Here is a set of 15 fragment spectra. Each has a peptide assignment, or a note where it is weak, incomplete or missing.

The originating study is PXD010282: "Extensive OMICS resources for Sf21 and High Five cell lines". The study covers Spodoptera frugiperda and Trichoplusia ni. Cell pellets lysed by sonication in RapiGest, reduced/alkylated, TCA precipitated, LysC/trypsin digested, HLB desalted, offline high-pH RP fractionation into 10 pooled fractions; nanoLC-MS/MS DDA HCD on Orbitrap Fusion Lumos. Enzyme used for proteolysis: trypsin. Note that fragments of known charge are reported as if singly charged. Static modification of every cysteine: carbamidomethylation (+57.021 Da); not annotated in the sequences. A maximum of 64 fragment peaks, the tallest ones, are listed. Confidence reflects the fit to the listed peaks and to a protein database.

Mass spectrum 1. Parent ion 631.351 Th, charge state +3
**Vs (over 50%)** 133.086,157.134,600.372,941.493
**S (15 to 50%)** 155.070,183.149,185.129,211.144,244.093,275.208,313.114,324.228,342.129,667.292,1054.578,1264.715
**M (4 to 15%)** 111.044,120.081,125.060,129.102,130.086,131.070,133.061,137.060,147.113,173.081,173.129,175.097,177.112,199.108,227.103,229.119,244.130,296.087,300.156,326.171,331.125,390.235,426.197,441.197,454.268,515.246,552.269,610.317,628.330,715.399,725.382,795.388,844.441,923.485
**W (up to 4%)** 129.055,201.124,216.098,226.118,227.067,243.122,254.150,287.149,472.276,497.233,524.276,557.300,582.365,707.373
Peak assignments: y(1) (147.113); y(2) (275.208); y(3) (390.235); y(5) (600.372); y(6) (715.399); y(7) (844.441); y(8) (941.493); y(9) (1054.578); y(11) (1264.715); b(2) (185.129); b(3) (300.156); b(5) (515.246); b(6) (628.330); b(7) (725.382); y(1)-H2O (129.102); y(1)-NH3 (130.086); y(5)-H2O (582.365); y(8)-H2O (923.485); b(5)-H2O (497.233); b(6)-H2O (610.317); b(7)-H2O (707.373); a(2) (157.134); int. SL-CO (173.129); int. LP-CO (183.149); int. PE-CO (199.108); int. SL (201.124); int. LP (211.144); int. QS (216.098); int. PE (227.103); int. LD (229.119); int. DQ (244.093); int. DK (244.130); int. DQS-H2O (313.114); int. LPI (324.228); int. DPL (326.171); int. DQS (331.125); int. PED (342.129); int. DPLD (441.197); int. PLDK (454.268); int. PEDPL (552.269); int. PEDPLD (667.292)
Assignment: ALDQSLPIIPEDPLDKK - 99%
Matched intensity: 77%; Backbone bonds with an ion: 13 of 16; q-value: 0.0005; Neutral mass: 1891.031 Da; Stretches of unproven order: A1-L2, Q4-S5, P13-L14

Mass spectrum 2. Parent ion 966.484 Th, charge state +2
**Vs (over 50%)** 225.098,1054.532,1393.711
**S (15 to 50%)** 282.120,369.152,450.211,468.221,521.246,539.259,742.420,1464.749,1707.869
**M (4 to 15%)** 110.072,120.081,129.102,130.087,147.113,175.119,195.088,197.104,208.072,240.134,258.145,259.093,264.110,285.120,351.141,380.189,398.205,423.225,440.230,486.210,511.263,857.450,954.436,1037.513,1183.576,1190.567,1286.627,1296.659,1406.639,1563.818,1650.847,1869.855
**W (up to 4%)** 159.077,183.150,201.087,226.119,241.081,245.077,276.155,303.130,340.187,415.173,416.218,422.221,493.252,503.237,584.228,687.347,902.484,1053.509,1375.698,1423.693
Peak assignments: y(1) (175.119); y(5) (687.347); y(10) (1054.532); y(11) (1183.576); y(12) (1296.659); y(13) (1393.711); y(14) (1464.749); y(15) (1563.818); y(16) (1650.847); y(17) (1707.869); b(2) (225.098); b(3) (282.120); b(4) (369.152); b(5) (468.221); b(6) (539.259); y(10)-NH3 (1037.513); y(13)-H2O (1375.698); b(3)-H2O (264.110); b(4)-H2O (351.141); b(5)-H2O (450.211); b(6)-H2O (521.246); a(2) (197.104); a(6) (511.263); int. HG (195.088); int. PGA (226.119); int. SVA-H2O (240.134); int. SVA (258.145); int. PIE (340.187); Imm-H (110.072); Imm-F (120.081)
Assignment: SHGSVAPIEPGAAAFTTYR - 99%
Matched intensity: 75%; Backbone bonds with an ion: 10 of 18; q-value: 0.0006; Neutral mass: 1930.953 Da; Stretches of unproven order: S1-H2, P10-A14, F15-Y18

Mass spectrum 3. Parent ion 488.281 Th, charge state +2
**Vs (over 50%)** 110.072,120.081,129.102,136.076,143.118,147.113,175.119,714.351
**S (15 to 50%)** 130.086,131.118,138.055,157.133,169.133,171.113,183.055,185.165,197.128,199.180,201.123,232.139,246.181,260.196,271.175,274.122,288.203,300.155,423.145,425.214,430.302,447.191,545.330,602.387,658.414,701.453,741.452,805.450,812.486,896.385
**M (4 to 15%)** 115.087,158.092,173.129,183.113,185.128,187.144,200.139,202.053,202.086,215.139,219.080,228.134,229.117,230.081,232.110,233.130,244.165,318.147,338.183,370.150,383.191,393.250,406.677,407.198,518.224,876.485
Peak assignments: y(1) (147.113); y(2) (246.181); y(4) (430.302); y(5) (545.330); y(6) (658.414); y(7) (805.450); y(8) (876.485); b(2) (171.113); b(3) (318.147); y(1)-H2O (129.102); y(1)-NH3 (130.086); y(7)-CH4SO (741.452); y(8)-CH4SO (812.486); a(2) (143.118); int. LDA (300.155); int. AM(ox)LD (447.191)
Assignment: VAM(ox)LDAIVK - 99%
Matched intensity: 39%; Backbone bonds with an ion: 7 of 8; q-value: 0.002; Neutral mass: 974.547 Da; Stretches of unproven order: A6-I7

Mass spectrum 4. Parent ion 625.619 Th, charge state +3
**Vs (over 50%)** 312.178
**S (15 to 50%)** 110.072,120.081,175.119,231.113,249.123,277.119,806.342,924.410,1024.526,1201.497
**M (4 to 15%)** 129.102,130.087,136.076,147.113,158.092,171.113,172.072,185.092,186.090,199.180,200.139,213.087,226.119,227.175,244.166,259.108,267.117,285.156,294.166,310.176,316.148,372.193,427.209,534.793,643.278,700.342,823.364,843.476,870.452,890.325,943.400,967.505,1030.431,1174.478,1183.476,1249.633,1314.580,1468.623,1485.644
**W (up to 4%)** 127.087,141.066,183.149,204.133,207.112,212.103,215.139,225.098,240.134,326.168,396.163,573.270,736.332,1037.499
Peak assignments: y(1) (175.119); y(2) (312.178); y(3) (427.209); y(5) (643.278); y(6) (806.342); y(7) (943.400); y(8) (1030.431); y(10) (1201.497); y(11) (1314.580); y(13) (1485.644); b(2) (277.119); y(1)-NH3 (158.092); y(2)-H2O (294.166); y(10)-H2O (1183.476); y(13)-NH3 (1468.623); b(2)-H2O (259.108); b(3)-H2O (372.193); a(2) (249.123); int. LG (171.113); int. GN (172.072); int. SH (225.098); int. LGN (285.156); int. GNSH (396.163); Imm-H (110.072); Imm-F (120.081); Imm-Y (136.076)
Assignment: EFLGNIGNSHYTDDHR - 99%
Matched intensity: 61%; Backbone bonds with an ion: 11 of 15; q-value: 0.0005; Neutral mass: 1873.835 Da; Stretches of unproven order: E1-F2, G4-N5, G7-N8, T12-D13

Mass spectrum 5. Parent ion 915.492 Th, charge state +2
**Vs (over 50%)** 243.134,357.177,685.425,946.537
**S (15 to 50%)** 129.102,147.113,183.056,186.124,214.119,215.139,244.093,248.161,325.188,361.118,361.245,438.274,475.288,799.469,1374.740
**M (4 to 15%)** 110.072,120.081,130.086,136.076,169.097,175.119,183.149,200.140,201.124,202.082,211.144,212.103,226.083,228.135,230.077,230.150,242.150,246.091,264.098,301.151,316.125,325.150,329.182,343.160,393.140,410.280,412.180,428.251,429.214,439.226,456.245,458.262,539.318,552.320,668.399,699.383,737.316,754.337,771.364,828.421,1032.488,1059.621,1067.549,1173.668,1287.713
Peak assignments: y(1) (147.113); y(2) (248.161); y(3) (361.245); y(4) (475.288); y(6) (685.425); y(7) (799.469); y(8) (946.537); y(9) (1059.621); y(10) (1173.668); y(11) (1287.713); y(12) (1374.740); b(2) (243.134); b(3) (357.177); b(4) (456.245); b(7) (771.364); y(1)-H2O (129.102); y(1)-NH3 (130.086); y(2)-H2O (230.150); y(4)-NH3 (458.262); y(6)-NH3 (668.399); b(7)-NH3 (754.337); a(2) (215.139); a(3) (329.182); a(4) (428.251); int. PL-CO (183.149); int. NV-CO (186.124); int. NI-CO (200.140); int. SN (202.082); int. PL (211.144); int. NP (212.103); int. NV (214.119); int. EN-H2O (226.083); int. NI (228.135); int. EN (244.093); int. NVS (301.151); int. SNN (316.125); int. ENV-H2O (325.150); int. NPL (325.188); int. ENV (343.160); int. PLNI (438.274); int. PLNIT (539.318); Imm-F (120.081)
Assignment: IENVSNNIFNPLNITK - 99%
Matched intensity: 81%; Backbone bonds with an ion: 13 of 15; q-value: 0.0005; Neutral mass: 1828.969 Da; Stretches of unproven order: I1-E2, P11-L12

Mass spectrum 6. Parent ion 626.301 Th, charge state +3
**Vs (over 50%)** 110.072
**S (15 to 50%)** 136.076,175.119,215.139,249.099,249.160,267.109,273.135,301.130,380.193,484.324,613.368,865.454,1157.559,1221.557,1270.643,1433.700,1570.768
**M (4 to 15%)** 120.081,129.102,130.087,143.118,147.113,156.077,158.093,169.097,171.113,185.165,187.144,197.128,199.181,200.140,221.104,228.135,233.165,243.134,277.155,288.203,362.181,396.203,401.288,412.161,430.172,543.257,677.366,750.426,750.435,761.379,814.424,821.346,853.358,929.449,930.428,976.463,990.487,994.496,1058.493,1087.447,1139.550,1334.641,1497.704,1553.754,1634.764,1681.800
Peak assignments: y(1) (175.119); y(2) (288.203); y(3) (401.288); y(5) (677.366); y(6) (814.424); y(7) (929.449); y(8) (1058.493); y(9) (1221.557); y(10) (1334.641); y(11) (1497.704); y(12) (1634.764); b(2) (243.134); b(3) (380.193); b(4) (543.257); y(1)-NH3 (158.093); y(4)-CH4SO (484.324); y(5)-CH4SO (613.368); y(6)-CH4SO (750.426); y(7)-CH4SO (865.454); y(8)-CH4SO (994.496); y(9)-CH4SO (1157.559); y(10)-CH4SO (1270.643); y(11)-CH4SO (1433.700); y(12)-CH4SO (1570.768); b(3)-H2O (362.181); b(7)-H2O (930.428); a(2) (215.139); int. EH-H2O (249.099); int. YL-CO (249.160); int. EH (267.109); int. HY-CO (273.135); int. YL (277.155); int. HY (301.130); int. EHY-H2O (412.161); int. EHY (430.172); Imm-H (110.072); Imm-Y (136.076)
Assignment: IEHYLYEDHEM(ox)LLR - 99%
Matched intensity: 78%; Backbone bonds with an ion: 11 of 13; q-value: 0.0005; Neutral mass: 1875.881 Da; Stretches of unproven order: I1-E2, E10-M11

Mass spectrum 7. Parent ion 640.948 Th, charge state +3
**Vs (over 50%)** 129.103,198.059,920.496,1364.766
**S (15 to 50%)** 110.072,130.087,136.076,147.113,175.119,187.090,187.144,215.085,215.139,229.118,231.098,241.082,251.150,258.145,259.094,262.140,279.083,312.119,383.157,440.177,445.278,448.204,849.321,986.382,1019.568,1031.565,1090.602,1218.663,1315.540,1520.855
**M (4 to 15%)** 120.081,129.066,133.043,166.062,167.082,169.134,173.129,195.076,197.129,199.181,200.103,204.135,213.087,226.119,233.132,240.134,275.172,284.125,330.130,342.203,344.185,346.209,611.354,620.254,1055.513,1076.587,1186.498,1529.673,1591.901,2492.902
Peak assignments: y(1) (147.113); y(2) (262.140); y(4) (448.204); y(6) (620.254); y(8) (849.321); y(9) (986.382); y(11) (1186.498); y(12) (1315.540); y(14) (1529.673); b(2) (279.083); y(1)-H2O (129.103); y(1)-NH3 (130.087); y(3)-H2O++ (187.090); b(2)-CH4SO (215.085); int. TIE (344.185); Imm-H (110.072)
Assignment: MM(ox)LTIETVHNDGDGEDK - 60%; alternatively M(ox)MLTIETVHNDGDGEDK - 40%
Neutral mass: 1919.822 Da

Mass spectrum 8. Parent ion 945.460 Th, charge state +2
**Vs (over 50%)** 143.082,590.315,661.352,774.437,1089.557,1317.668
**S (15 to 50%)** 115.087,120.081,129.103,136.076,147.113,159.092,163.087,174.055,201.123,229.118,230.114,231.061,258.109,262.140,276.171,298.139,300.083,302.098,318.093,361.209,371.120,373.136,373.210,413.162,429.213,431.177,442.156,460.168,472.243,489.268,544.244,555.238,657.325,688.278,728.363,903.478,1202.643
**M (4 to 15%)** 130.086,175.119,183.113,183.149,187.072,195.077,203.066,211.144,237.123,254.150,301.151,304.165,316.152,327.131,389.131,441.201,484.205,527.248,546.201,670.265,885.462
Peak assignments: y(1) (147.113); y(2) (262.140); y(3) (361.209); y(4) (489.268); y(5) (590.315); y(6) (661.352); y(7) (774.437); y(8) (903.478); y(9) (1089.557); y(10) (1202.643); y(11) (1317.668); b(2) (143.082); b(3) (258.109); b(4) (373.136); b(5) (460.168); b(7) (688.278); y(1)-H2O (129.103); y(1)-NH3 (130.086); y(4)-NH3 (472.243); y(8)-H2O (885.462); b(5)-H2O (442.156); b(6)-H2O (555.238); b(7)-H2O (670.265); a(2) (115.087); a(3) (230.114); int. SI-H2O (183.113); int. AD (187.072); int. SI (201.123); int. DS (203.066); int. ID (229.118); int. DD (231.061); int. DSI-H2O (298.139); int. DDS-H2O (300.083); int. ATQ (301.151); int. ADD (302.098); int. DSI (316.152); int. DDS (318.093); int. ADDS (389.131); int. IWE (429.213); int. DDSI (431.177); int. DIWE (544.244); Imm-W (159.092)
Assignment: AADDSIDIWELATQVDK - 99%
Matched intensity: 80%; Backbone bonds with an ion: 15 of 16; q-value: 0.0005; Neutral mass: 1888.905 Da; Stretches of unproven order: none

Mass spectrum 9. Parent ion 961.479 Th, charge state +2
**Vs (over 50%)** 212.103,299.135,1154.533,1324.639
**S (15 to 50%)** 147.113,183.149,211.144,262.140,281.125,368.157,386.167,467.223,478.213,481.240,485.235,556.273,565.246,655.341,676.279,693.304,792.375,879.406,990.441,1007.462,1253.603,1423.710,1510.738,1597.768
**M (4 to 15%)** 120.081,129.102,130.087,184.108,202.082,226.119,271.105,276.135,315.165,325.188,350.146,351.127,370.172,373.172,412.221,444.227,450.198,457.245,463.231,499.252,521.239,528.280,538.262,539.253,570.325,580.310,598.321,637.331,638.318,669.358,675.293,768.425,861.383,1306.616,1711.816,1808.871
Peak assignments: y(1) (147.113); y(2) (262.140); y(4) (478.213); y(5) (565.246); y(6) (693.304); y(7) (792.375); y(8) (879.406); y(9) (1007.462); y(10) (1154.533); y(11) (1253.603); y(12) (1324.639); y(13) (1423.710); y(14) (1510.738); y(15) (1597.768); y(16) (1711.816); y(17) (1808.871); b(2) (211.144); b(3) (325.188); b(4) (412.221); b(5) (499.252); b(6) (598.321); b(7) (669.358); b(8) (768.425); y(1)-H2O (129.102); y(1)-NH3 (130.087); y(3)-H2O (373.172); y(6)-H2O (675.293); y(6)-NH3 (676.279); y(9)-NH3 (990.441); b(5)-H2O (481.240); b(6)-H2O (580.310); a(2) (183.149); a(6) (570.325); int. PN-CO (184.108); int. NS (202.082); int. PN (212.103); int. FQ (276.135); int. PNS-H2O (281.125); int. PNS (299.135); int. QSV (315.165); int. PNSS (386.167); int. PNSSV (485.235); int. PNSSVA (556.273); Imm-F (120.081)
Assignment: IPNSSVAVFQSVQSSEDK - 99%
Matched intensity: 83%; Backbone bonds with an ion: 16 of 17; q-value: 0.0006; Neutral mass: 1920.943 Da; Stretches of unproven order: S15-E16

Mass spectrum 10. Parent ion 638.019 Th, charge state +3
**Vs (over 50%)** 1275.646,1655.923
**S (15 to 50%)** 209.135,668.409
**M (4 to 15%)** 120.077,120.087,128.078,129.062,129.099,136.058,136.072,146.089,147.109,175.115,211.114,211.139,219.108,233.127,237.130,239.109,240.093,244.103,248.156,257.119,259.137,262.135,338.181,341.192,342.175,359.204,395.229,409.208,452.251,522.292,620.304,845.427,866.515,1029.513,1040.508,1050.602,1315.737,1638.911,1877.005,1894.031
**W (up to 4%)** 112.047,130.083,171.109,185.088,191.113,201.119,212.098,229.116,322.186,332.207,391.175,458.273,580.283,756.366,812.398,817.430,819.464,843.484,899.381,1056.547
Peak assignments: y(3) (359.204); y(4) (458.273); y(6) (668.409); y(8) (866.515); y(10) (1050.602); y(13) (1315.737); y(16) (1655.923); y(3)-H2O (341.192); y(3)-NH3 (342.175); y(16)-NH3 (1638.911); y(16)-H2O++ (819.464); b(5)-NH3 (580.283); b(8)-NH3 (845.427); b(10)-NH3 (1029.513)
Assignment: QQPSRPPAPSPTPLVPSR - 90%
Matched intensity: 33%; Backbone bonds with an ion: 7 of 17; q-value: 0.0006; Neutral mass: 1911.035 Da; Stretches of unproven order: P3-R5, P6-A8, P9-S10, P11-T12, P13-L14, P16-R18

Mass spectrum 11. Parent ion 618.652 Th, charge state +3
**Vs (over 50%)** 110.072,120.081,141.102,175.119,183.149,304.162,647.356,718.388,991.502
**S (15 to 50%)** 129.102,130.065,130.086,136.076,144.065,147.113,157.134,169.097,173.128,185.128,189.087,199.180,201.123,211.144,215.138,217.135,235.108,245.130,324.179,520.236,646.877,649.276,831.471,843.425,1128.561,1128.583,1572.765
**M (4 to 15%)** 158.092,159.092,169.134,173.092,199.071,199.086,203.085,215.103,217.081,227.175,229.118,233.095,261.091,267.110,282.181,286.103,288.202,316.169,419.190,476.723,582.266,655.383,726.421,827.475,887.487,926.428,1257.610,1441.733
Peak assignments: y(1) (175.119); y(5) (647.356); y(5)++ (324.179); y(6) (718.388); y(7) (831.471); y(8) (991.502); y(9) (1128.561); y(10) (1257.610); y(12) (1441.733); y(13) (1572.765); y(14)++ (843.425); b(2) (169.097); b(3) (282.181); y(1)-NH3 (158.092); a(2) (141.102); int. AL-CO (157.134); int. PL-CO (183.149); int. AL (185.128); int. LD-CO (201.123); int. MA (203.085); int. PL (211.144); int. LM-CO (217.135); int. LD (229.118); int. LM (245.130); int. EH (267.110); int. LMA (316.169); Imm-H (110.072); Imm-F (120.081)
Assignment: APLMALEHCIAPFLDR - 99%
Matched intensity: 59%; Backbone bonds with an ion: 10 of 15; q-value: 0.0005; Neutral mass: 1852.934 Da; Stretches of unproven order: A1-P2, A5-L6, P12-D15

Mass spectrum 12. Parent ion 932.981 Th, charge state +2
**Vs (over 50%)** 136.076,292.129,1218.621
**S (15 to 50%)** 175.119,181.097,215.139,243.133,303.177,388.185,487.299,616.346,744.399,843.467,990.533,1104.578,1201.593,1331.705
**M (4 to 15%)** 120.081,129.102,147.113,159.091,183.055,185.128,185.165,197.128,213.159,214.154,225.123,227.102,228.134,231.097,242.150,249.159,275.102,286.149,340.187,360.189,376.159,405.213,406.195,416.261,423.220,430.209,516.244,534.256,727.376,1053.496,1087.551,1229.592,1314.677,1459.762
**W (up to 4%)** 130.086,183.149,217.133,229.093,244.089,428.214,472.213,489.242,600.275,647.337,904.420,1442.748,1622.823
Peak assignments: y(1) (175.119); y(2) (303.177); y(3) (416.261); y(4) (487.299); y(5) (616.346); y(6) (744.399); y(7) (843.467); y(8) (990.533); y(9) (1104.578); y(10) (1218.621); y(11) (1331.705); y(12) (1459.762); y(13) (1622.823); b(2) (243.133); b(3) (406.195); b(4) (534.256); b(5) (647.337); y(2)-NH3 (286.149); y(6)-NH3 (727.376); y(9)-NH3 (1087.551); y(10)-NH3 (1201.593); y(11)-NH3 (1314.677); y(12)-NH3 (1442.748); b(2)-H2O (225.123); b(3)-H2O (388.185); b(4)-H2O (516.244); a(2) (215.139); int. AI (185.128); int. QL-CO (214.154); int. LN (228.134); int. NN (229.093); int. QL (242.150); int. YQ (292.129); int. NNF (376.159); int. LYQ (405.213); int. VQEA (428.214); int. LNNF (489.242); Imm-F (120.081); Imm-Y (136.076)
Assignment: ELYQLNNFVQEAIQR - 99%
Matched intensity: 83%; Backbone bonds with an ion: 13 of 14; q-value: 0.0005; Neutral mass: 1863.947 Da; Stretches of unproven order: E1-L2

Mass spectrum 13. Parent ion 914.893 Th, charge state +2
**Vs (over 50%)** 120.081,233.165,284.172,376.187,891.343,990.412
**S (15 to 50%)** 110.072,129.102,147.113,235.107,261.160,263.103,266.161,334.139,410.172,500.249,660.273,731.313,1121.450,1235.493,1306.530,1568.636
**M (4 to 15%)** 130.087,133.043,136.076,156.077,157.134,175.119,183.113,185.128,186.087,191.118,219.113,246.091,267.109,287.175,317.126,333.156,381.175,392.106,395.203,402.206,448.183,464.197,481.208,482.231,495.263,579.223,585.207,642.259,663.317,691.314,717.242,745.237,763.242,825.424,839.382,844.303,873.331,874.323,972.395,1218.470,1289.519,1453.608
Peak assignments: y(1) (147.113); y(2) (284.172); y(4) (500.249); y(5) (660.273); y(6) (731.313); y(7) (891.343); y(8) (990.412); y(9) (1121.450); y(10) (1235.493); y(11) (1306.530); y(12) (1453.608); y(13) (1568.636); b(2) (261.160); b(3) (376.187); b(7) (839.382); y(1)-H2O (129.102); y(1)-NH3 (130.087); y(2)-H2O (266.161); y(3)-H2O (395.203); y(4)-H2O (482.231); y(5)-H2O (642.259); y(7)-H2O (873.331); y(7)-NH3 (874.323); y(8)-H2O (972.395); y(10)-NH3 (1218.470); y(11)-NH3 (1289.519); b(6)-NH3 (691.314); a(2) (233.165); int. AN (186.087); int. FA-CO (191.118); int. FA (219.113); int. FD-CO (235.107); int. NM (246.091); int. FD (263.103); int. EH (267.109); int. ANM (317.126); int. FAN (333.156); int. DFA (334.139); int. CAC (392.106); int. FDF (410.172); int. DFAN (448.183); int. FANM (464.197); int. FDFA (481.208); Imm-H (110.072); Imm-F (120.081); Imm-C(cam) (133.043)
Assignment: IFDFANMVCACSEHK - 99%
Matched intensity: 89%; Backbone bonds with an ion: 12 of 14; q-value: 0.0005; Neutral mass: 1827.771 Da; Stretches of unproven order: I1-F2, S12-E13

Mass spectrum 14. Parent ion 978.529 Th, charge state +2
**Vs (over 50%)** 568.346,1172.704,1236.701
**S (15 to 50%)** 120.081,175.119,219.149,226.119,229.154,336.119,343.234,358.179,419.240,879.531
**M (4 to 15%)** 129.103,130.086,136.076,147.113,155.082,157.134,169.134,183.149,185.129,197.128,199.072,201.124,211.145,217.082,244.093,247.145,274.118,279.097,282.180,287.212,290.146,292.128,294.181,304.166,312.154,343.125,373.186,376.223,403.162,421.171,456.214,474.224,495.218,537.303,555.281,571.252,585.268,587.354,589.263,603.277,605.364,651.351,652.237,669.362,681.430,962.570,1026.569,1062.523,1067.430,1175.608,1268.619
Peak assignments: y(1) (147.113); y(3) (343.234); y(5) (568.346); y(6) (681.430); y(8) (879.531); y(9) (1026.569); y(11) (1236.701); b(2) (247.145); b(3) (304.166); y(1)-H2O (129.103); y(1)-NH3 (130.086); y(2)-NH3 (229.154); y(9)-CH4SO (962.570); y(11)-CH4SO (1172.704); b(4)-H2O (373.186); b(6)-H2O (589.263); a(2) (219.149); int. PV-CO (169.134); int. LP-CO (183.149); int. PV (197.128); int. SE-H2O (199.072); int. SL (201.124); int. LP (211.145); int. SE (217.082); int. PQ (226.119); int. FGS-H2O (274.118); int. FGS (292.128); int. PIM(ox) (358.179); int. FGSE (421.171); int. PTLPQ (537.303); int. PIM(ox)PTL (669.362); Imm-F (120.081)
Assignment: VFGSESLPIM(ox)PTLPQPVK - 99%
Matched intensity: 70%; Backbone bonds with an ion: 9 of 17; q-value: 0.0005; Neutral mass: 1955.043 Da; Stretches of unproven order: V1-F2, S4-L7, P8-I9, P11-T12, P14-Q15, P16-V17

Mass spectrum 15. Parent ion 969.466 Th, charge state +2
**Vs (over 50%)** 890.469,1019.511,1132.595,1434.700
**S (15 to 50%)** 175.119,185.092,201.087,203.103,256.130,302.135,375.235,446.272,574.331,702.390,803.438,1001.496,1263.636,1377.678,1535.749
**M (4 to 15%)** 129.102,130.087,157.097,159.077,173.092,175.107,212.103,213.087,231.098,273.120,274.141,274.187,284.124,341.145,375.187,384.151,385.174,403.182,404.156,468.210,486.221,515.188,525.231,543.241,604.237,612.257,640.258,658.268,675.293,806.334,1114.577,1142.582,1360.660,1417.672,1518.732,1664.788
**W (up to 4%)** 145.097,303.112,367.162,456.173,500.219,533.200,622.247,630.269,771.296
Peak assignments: y(1) (175.119); y(2) (274.187); y(3) (375.235); y(4) (446.272); y(5) (574.331); y(6) (702.390); y(7) (803.438); y(8) (890.469); y(9) (1019.511); y(10) (1132.595); y(11) (1263.636); y(12) (1377.678); y(13) (1434.700); y(14) (1535.749); y(15) (1664.788); b(2) (203.103); b(3) (274.141); b(4) (403.182); b(7) (675.293); b(8) (806.334); y(9)-H2O (1001.496); y(10)-H2O (1114.577); y(12)-NH3 (1360.660); y(13)-NH3 (1417.672); y(14)-NH3 (1518.732); b(2)-H2O (185.092); b(3)-H2O (256.130); b(4)-H2O (385.174); b(5)-H2O (486.221); b(6)-H2O (543.241); b(7)-NH3 (658.268); a(2) (175.107); a(4) (375.187); int. TA-CO (145.097); int. TG (159.077); int. TA (173.092); int. AE (201.087); int. ET-H2O (213.087); int. ET (231.098); int. TGN (273.120); int. TAE-H2O (284.124); int. TAE (302.135); int. GNM (303.112)
Assignment: TTAETGNMLESTQQATVR - 99%
Matched intensity: 90%; Backbone bonds with an ion: 16 of 17; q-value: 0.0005; Neutral mass: 1936.917 Da; Stretches of unproven order: none